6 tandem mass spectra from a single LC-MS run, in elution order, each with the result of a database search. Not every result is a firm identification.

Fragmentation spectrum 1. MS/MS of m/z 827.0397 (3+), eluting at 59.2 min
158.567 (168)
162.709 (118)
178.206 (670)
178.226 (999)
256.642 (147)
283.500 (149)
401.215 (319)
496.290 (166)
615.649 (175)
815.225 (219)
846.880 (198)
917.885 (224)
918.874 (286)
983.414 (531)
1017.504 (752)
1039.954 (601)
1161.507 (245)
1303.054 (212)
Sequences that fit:
#1 GTK[GG]LMC[Carbamidomethyl]SLC[Carbamidomethyl]HC[Carbamidomethyl]PGATIGC[Carbamidomethyl]DVK	60%
#2 other	40%
Neutral mass: 2478.097 Da
What each peak is: 1017.504 y10, 917.885 y16²⁺, 983.414 y17²⁺ +M, 1039.954 y18²⁺ +L, 401.215 b3 +GTK[GG], 496.290 b4-H2O

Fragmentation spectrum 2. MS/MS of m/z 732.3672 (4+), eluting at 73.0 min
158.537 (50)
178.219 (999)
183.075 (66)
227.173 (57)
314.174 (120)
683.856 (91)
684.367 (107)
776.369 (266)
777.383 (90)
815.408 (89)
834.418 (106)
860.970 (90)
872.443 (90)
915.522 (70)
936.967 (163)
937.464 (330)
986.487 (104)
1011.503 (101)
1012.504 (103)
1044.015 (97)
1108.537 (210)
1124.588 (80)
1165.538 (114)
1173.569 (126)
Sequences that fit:
#1 EALLGVQEDVDEYVK[GG]LGHEEQQKR	85%
#2 other	15%
PTMs: a diglycine remnant of ubiquitin on K15 | Precursor mass error: -2.4 ppm | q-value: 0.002 | Protein's organism: Homo sapiens | Neutral mass: 2925.440 Da
What each peak is: 1011.503 y8, 1124.588 y9 +L, 683.856 y10²⁺ +K[GG], 936.967 y14²⁺, 986.487 y15²⁺ +V, 1044.015 y16²⁺ +D, 1108.537 y17²⁺ +E, 314.174 b3 +EAL, 183.075 b2-H2O, 937.464 b9-H2O, 1012.504 y8 iso1

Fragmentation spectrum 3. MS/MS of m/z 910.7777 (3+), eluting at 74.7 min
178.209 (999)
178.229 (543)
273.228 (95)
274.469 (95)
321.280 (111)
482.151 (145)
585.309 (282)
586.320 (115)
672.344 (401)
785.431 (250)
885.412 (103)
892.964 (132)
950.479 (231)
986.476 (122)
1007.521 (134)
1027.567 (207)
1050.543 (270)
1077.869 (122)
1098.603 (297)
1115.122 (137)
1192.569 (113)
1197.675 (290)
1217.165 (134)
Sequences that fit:
#1 EEDGSLSLDGADSTGVVAK[GG]LSPANQR	90%
PTMs: a diglycine remnant of ubiquitin on K19 | Precursor mass error: +0.3 ppm | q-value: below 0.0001 | Protein's organism: Homo sapiens | Neutral mass: 2729.311 Da
What each peak is: 585.309 y5, 672.344 y6 +S, 785.431 y7 +L, 1027.567 y8 +K[GG], 1098.603 y9 +A, 1197.675 y10 +V, 892.964 y17²⁺, 950.479 y18²⁺ +D, 1050.543 y20²⁺ +SL

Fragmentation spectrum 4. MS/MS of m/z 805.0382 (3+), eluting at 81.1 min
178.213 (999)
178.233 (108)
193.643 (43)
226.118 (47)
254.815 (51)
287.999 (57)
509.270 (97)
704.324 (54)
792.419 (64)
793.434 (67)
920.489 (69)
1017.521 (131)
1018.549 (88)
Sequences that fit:
#1 SDWEVKEEMDFPQLMK[GG]MR	60%
#2 other	40%
Neutral mass: 2412.093 Da
What each peak is: 792.419 y5, 920.489 y6 +Q, 1017.521 y7 +P, 509.270 y7²⁺

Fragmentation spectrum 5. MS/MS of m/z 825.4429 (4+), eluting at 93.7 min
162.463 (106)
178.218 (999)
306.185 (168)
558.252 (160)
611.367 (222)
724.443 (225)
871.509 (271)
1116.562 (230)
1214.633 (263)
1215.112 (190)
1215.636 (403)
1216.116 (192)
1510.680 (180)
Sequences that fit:
#1 RLNQVIFPVSYNDK[GG]FYKDVLEVGELAK	25%
#2 RLNQVIFPVSYNDKFYK[GG]DVLEVGELAK	20%
#3 RLNQVIFPVSYNDKFYKDVLEVGELAK[GG]	15%
#4 other	40%
The site of the modification is ambiguous.
Neutral mass: 3297.742 Da
What each peak is for the first candidate: 1116.562 y18²⁺, 1214.633 y20²⁺ +PV, 611.367 b5, 306.185 b5²⁺, 724.443 b6 +I, 871.509 b7 +F

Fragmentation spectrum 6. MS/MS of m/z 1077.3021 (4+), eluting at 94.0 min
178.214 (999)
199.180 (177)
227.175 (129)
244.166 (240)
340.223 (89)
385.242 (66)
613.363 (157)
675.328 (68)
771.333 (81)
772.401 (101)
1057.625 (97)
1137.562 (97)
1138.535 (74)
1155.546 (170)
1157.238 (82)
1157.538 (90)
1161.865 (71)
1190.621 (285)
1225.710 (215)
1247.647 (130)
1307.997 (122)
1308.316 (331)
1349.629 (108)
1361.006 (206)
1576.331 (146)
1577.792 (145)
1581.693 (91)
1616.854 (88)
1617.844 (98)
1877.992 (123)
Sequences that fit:
#1 LLGTPTEEQWPSMTK[GG]LPDYKPYPMYPATTSLVNVVPK	45%
#2 LLGTPTEEQWPSMTKLPDYK[GG]PYPMYPATTSLVNVVPK	15%
#3 other	40%
The site of the modification is ambiguous.
Neutral mass: 4305.179 Da
What each peak is for the first candidate: 244.166 y2 +PK, 1057.625 y10, 1225.710 y12 +PA, 613.363 y12²⁺, 1616.854 y15 +PMY, 1190.621 y21²⁺, 1576.331 y27²⁺, 1307.997 y33³⁺, 227.175 b2 +LL, 385.242 b4 +GT, 1155.546 b10, 1137.562 b10-H2O, 1138.535 b10-NH3, 199.180 a2, 771.333 internal PTEEQW, 772.401 internal PSMTK[GG]L, 1617.844 y15 iso1

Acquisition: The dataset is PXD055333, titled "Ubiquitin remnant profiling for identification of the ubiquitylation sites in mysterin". The specimen is from Homo sapiens. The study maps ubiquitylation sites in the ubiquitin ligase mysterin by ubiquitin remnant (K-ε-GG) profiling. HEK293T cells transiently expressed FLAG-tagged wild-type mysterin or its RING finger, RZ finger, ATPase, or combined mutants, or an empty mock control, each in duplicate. Sample conditions: strain: HEK293T; material: cells; extract: K-ε-GG ubiquitin remnant peptide enrichment. Enzymatic digestion was performed using trypsin. Acquired on Orbitrap Fusion Lumos with HCD.